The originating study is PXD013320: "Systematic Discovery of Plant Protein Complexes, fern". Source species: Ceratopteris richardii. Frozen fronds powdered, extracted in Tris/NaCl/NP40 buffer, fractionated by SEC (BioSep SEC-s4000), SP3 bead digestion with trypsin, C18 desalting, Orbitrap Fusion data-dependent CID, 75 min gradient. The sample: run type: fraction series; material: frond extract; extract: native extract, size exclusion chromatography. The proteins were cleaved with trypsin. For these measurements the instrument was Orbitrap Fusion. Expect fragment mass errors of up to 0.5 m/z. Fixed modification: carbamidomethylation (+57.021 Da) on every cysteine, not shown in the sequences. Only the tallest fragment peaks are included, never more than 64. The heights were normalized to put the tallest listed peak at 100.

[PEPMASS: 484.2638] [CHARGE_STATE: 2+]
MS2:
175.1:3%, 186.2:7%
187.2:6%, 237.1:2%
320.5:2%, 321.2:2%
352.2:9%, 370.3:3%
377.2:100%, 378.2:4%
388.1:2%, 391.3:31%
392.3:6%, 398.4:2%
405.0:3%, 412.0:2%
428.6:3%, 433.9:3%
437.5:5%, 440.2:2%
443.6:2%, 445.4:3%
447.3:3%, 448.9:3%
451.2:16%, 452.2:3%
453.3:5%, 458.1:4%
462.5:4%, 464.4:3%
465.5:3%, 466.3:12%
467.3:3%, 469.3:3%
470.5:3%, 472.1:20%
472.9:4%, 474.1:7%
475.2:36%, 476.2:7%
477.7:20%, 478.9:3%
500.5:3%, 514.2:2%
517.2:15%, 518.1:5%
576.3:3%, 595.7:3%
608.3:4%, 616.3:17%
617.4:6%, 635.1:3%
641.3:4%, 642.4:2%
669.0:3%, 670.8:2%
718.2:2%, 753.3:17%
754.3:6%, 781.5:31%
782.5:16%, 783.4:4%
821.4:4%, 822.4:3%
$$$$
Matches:
1. TIHVPSGEK: high
Modified residues: none
Formula: C42H70N12O14
Precursor error: -0.4 ppm
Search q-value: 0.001
Neutral mass: 966.513 Da
Assigned peaks:
* 352.2 = b(3)
* 377.2 = y(7)^2
* 451.2 = b(4)
* 452.2 = b(4) 13C
* 475.2 = p-H2O^2
* 517.2 = y(5)
* 518.1 = y(5) 13C
* 616.3 = y(6)
* 753.3 = y(7)
* 754.3 = y(7) 13C
* 821.4 = b(8)